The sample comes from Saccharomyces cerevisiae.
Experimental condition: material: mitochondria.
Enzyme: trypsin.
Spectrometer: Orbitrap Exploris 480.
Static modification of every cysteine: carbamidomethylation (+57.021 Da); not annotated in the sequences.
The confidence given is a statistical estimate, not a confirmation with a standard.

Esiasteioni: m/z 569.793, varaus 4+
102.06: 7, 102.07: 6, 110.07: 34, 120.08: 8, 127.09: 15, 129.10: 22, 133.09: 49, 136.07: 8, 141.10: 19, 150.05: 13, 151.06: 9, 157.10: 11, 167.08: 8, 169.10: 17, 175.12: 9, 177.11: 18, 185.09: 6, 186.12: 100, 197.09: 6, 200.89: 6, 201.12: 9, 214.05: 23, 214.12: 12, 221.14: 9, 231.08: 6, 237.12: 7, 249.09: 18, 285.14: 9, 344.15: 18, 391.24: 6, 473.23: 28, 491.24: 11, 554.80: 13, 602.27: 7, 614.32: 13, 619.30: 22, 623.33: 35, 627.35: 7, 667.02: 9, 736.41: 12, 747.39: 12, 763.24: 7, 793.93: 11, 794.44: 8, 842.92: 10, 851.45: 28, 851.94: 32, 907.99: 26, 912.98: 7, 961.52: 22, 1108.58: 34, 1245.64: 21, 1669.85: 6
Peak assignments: 175.12 = y1; 491.24 = y3; 619.30 = y4; 747.39 = y5; 961.52 = y7; 1108.58 = y8; 554.80 = y8++; 1245.64 = y9; 623.33 = y9++; 736.41 = y11++; 793.93 = y12++; 851.45 = y13++; 907.99 = y14++; 214.12 = b2; 473.23 = y3-H2O; 602.27 = y4-NH3; 614.32 = y9-H2O++; 842.92 = y13-NH3++; 197.09 = b2-NH3; 186.12 = a2; 201.12 = int. VT; 249.09 = int. TM[Oxidation]; 285.14 = int. HF; 344.15 = int. IDD; 110.07 = imm. H; 120.08 = imm. F
Putative peptide: NVTM[Oxidation]IDDLIHFTLKQW[Oxidation]NR (0.75)
Precursor neutral mass: 2275.143 Da